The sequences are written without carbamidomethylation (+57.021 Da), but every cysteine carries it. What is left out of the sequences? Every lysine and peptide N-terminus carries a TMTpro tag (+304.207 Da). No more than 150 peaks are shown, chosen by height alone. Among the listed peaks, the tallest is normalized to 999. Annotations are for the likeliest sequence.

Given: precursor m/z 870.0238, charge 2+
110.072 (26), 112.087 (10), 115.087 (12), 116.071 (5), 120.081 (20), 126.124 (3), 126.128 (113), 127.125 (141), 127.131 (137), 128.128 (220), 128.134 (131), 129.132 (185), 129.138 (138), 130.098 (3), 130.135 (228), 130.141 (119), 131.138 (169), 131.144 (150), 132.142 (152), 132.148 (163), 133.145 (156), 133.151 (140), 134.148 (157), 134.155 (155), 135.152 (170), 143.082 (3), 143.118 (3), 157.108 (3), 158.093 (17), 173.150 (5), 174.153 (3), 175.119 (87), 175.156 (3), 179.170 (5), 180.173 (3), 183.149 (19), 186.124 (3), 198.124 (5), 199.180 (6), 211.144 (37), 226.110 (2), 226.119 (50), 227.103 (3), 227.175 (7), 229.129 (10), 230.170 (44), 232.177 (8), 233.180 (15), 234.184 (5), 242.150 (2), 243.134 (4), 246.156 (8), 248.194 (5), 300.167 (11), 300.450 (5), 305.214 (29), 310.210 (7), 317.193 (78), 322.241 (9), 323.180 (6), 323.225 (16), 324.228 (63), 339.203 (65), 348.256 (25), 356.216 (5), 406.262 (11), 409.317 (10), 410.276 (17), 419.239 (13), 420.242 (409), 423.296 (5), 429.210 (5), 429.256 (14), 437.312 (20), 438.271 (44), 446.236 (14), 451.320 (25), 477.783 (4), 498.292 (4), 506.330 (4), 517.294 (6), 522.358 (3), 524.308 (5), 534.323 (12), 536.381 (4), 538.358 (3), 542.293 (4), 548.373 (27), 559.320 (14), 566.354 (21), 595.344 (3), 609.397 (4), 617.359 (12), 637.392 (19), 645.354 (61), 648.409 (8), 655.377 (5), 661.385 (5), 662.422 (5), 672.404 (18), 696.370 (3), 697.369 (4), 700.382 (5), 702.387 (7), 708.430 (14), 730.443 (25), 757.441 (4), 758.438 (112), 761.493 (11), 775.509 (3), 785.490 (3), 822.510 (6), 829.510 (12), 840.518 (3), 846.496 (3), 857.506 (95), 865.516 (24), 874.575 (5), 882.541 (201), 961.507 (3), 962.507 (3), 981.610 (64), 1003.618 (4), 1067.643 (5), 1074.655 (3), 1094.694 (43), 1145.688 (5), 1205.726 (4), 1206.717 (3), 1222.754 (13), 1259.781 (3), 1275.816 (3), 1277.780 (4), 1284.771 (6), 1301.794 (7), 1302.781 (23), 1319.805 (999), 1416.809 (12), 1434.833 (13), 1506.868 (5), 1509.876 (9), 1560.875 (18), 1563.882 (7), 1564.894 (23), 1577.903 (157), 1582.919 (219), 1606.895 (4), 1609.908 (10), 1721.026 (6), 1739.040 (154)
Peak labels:
y1 +R	175.12
y2 +A	246.16
y3 +A	317.19
y4 +E	446.24
y5 +I	559.32
y6 +L	672.40
y7 +I	785.49
y8 +P	882.54
y9 +V	981.61
y10 +L	1094.69
y11 +Q	1222.75
y12 +P	1319.81
b1 +D	420.24
b2 +P	517.29
b3 +Q	645.35
b4 +L	758.44
b5 +V	857.51
b7 +PI	1067.64
y1-18	157.11
y1-17	158.09
y2-17	229.13
y3-17	300.17
y4-17	429.21
y5-17	542.29
y6-17	655.38
y8-17	865.52
y11-17	1205.73
y12-18	1301.79
y12-17	1302.78
a3	617.36
a4	730.44
a5	829.51
p	1739.04
internal AA-28	115.09
internal AA	143.08
internal PI-28	183.15
internal PQ-28	198.12
internal IL-28	199.18
internal PI	211.14
internal PQ	226.12
internal IL	227.18
internal QL	242.15
internal IE	243.13
internal LVP	310.21
internal PIL	324.23
internal PQL	339.20
internal LIE	356.22
internal LVPI	423.30
internal PILI	437.31
internal PQLV	438.27
internal PILIE	566.35
internal PILIEA	637.39
internal PQLVPI	648.41
immonium R-17	112.09
whole tag	305.21
reporter ion	126.12
reporter ion	126.13
reporter ion	127.13
reporter ion	127.13
reporter ion	128.13
reporter ion	128.13
reporter ion	129.13
reporter ion	129.14
reporter ion	130.14
reporter ion	130.14
reporter ion	131.14
reporter ion	131.14
reporter ion	132.14
reporter ion	132.15
reporter ion	133.15
reporter ion	133.15
reporter ion	134.15
reporter ion	134.16
reporter ion	135.15
Top candidate: DPQLVPILIEAAR - 99%
Mods: only the fixed ones; Molecular formula: C73[13C]7H136N18[15N]2O22; Mass error: +1.0 ppm; Protein's organism: Homo sapiens; Residues the ladder does not order: none

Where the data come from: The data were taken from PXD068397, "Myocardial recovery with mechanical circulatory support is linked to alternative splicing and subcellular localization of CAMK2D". Source organism: Homo sapiens. Heart tissue reduced/alkylated (TCEP, chloroacetamide), SP3 Lys-C/trypsin digestion, TiO2 then Fe-NTA phosphopeptide enrichment, TMTpro labelling, high-pH reversed-phase fractionation into 12 fractions, nanoLC C18 on Q Exactive HF-X, DDA top15 HCD. Proteins were proteolysed with trypsin. The mass spectrometer was Q Exactive HF-X. Processing: isotope clusters collapsed and converted to charge 1; other peaks left as measured.